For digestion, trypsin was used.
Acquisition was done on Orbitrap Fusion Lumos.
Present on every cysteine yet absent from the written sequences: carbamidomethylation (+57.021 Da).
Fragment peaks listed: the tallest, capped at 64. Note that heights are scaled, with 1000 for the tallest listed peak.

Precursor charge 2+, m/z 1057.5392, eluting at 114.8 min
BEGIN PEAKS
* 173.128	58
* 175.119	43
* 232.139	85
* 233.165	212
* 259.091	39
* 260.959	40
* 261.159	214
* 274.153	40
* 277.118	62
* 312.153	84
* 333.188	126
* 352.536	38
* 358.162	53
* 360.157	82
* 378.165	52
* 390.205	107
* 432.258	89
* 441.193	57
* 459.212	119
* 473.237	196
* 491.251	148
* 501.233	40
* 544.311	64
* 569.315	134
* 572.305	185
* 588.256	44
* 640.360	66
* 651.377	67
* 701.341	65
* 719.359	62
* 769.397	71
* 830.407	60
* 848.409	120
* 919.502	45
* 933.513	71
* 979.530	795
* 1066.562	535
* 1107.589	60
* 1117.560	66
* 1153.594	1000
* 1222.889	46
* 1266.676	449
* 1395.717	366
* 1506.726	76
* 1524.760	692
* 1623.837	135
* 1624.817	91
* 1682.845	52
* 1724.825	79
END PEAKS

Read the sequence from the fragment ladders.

The precursor appears at m/z 1057.5392 with charge 2+; its neutral mass is 2113.064 Da.

y ions, from the C-terminus, starting at water plus a proton (19.018):
y1 175.119: +156.101 = R
y2 232.139: +57.020 = G
y3 333.188: +101.049 = T
y4 432.258: +99.070 = V
y5 569.315: +137.057 = H
y6 640.360: +71.045 = A
y7 769.397: +129.037 = perhaps E
y9 979.530: +210.133 = possibly L/I + P
y10 1066.562: +87.032 = S
y11 1153.594: +87.032 = S
y12 1266.676: +113.082 = L/I
y13 1395.717: +129.041 = E
y14 1524.760: +129.043 = E
y15 1623.837: +99.077 = V
What remains between the final y ion and the whole peptide (MH+)? 490.23 = residues not identified by this step

b ladder, starting at 1.007 for a proton, read from the N-terminus:
b2 261.159: +260.152 = possibly F + L/I
b3 390.205: +129.046 = E
b4 491.251: +101.046 = T
b6 719.359: +228.108 = possibly D + L/I, or E + V, or M + P
b7 848.409: +129.050 = E
b? 1682.845: +834.436 = residues not identified by this step

Sequence with mass gaps: [260.152]ETVEELSS[210.133][129.037]AHVTGR. Each L may be isoleucine.

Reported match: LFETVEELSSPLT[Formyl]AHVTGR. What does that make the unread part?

LF weighs 260.152, for the gap of 260.152.
PL weighs 210.137, for the gap of 210.133.
T[Formyl] weighs 129.043, for the gap of 129.037.
Its calculated mass is 2113.069 Da, and the precursor gives 2113.064.

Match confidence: very likely
Peaks accounted for:
175.119	y_1
232.139	y_2
233.165	a_2
259.091	EE internal
261.159	b_2
277.118	FE internal
333.188	y_3
358.162	VEE internal
360.157	FET-H2O internal
378.165	FET internal
390.205	b_3
432.258	y_4
473.237	b_4-H2O
491.251	b_4
569.315	y_5
572.305	b_5-H2O
640.360	y_6
701.341	b_6-H2O
719.359	b_6
769.397	y_7
848.409	b_7
979.530	y_9
1066.562	y_10
1153.594	y_11
1266.676	y_12
1395.717	y_13
1524.760	y_14
1623.837	y_15
1682.845	b_15